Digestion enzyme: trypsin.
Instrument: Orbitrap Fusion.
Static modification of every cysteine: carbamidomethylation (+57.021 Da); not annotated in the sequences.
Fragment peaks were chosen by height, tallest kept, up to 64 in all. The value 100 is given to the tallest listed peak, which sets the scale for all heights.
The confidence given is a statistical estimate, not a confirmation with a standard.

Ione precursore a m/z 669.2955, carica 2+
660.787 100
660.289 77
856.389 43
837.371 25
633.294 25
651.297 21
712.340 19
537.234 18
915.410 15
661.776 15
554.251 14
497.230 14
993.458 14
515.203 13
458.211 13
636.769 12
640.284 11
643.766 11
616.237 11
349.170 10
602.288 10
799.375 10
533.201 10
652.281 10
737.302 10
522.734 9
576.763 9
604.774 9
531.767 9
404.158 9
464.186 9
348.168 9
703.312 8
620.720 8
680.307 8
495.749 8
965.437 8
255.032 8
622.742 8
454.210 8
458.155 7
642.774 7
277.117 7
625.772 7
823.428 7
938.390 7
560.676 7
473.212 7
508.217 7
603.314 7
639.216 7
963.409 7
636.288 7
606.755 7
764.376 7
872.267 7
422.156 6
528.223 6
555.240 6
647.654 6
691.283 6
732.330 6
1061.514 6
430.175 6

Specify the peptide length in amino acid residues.
Its length is 12 residues.

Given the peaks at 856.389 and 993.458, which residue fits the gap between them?
The observed gap, 137.069, agrees with the residue mass of histidine (H), 137.059.

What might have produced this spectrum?
ETNHGSFGEGFR
Est. probability: 0.99
Also possible: none found

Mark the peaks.
464.186 = b4-H2O+, 497.230 = y9++, 554.251 = y10++, 604.774 = y11++, 660.289 = prec-H2O++, 660.787 = prec-NH3++, 712.340 = y6+, 799.375 = y7+, 856.389 = y8+, 993.458 = y9+

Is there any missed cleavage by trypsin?
None present.

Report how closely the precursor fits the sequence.
From the calculated m/z, 669.2971, an error of -2.4 ppm follows.